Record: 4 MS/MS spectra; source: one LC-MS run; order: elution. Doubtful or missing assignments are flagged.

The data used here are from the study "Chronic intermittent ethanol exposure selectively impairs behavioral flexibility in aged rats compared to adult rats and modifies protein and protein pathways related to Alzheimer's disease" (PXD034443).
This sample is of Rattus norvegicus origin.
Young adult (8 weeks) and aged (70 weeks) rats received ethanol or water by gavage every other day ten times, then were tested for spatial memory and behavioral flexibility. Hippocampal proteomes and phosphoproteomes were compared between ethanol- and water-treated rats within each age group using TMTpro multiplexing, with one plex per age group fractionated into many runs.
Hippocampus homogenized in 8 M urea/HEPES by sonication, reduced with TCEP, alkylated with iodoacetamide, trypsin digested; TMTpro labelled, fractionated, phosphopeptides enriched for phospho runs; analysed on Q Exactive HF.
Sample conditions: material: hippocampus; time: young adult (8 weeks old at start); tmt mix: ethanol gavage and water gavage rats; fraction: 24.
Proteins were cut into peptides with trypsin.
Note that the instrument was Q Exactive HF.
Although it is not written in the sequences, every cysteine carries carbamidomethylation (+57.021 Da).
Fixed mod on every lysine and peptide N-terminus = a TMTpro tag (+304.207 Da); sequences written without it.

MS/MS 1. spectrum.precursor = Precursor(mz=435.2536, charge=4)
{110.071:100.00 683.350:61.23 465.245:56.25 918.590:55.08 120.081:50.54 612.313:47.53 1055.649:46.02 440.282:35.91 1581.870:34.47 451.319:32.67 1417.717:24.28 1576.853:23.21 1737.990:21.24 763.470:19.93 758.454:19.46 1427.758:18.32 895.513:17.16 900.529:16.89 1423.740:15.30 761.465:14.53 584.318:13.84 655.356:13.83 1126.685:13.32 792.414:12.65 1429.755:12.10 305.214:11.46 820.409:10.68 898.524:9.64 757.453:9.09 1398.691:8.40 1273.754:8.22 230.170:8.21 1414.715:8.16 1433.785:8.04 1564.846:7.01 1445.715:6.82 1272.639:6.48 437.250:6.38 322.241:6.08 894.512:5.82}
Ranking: unidentified
Measured neutral mass: 1736.985 Da

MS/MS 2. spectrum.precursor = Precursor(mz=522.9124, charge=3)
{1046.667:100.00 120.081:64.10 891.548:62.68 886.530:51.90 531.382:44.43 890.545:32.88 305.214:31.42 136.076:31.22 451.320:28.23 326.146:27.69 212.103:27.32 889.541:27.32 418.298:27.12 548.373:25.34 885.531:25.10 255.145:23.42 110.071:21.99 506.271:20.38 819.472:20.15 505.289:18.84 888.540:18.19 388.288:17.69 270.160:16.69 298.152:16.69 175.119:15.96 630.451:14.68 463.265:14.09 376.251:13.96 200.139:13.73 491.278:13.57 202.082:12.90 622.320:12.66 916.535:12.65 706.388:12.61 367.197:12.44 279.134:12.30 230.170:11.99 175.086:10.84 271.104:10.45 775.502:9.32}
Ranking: unidentified
Measured neutral mass: 1565.715 Da

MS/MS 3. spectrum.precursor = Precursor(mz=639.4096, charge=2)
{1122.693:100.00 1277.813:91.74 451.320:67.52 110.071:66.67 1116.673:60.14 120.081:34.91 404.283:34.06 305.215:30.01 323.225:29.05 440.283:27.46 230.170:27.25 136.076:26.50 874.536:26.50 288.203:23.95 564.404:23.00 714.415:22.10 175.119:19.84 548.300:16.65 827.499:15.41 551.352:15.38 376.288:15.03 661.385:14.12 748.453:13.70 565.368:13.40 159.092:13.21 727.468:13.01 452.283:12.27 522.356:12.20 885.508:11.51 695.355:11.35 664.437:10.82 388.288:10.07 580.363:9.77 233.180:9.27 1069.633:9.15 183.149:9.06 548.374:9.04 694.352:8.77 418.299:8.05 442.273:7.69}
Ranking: no reliable match
Measured neutral mass: 1276.805 Da

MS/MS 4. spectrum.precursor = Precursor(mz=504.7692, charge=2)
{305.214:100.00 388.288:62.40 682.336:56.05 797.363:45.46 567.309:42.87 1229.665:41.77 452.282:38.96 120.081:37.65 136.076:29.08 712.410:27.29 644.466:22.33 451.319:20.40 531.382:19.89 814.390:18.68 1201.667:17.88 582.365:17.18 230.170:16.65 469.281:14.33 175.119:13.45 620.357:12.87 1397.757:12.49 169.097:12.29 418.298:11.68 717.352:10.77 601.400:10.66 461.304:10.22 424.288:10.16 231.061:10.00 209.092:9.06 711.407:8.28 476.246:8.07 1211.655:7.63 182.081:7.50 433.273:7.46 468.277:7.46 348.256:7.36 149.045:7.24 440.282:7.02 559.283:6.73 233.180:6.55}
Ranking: none found
Measured neutral mass: 1007.524 Da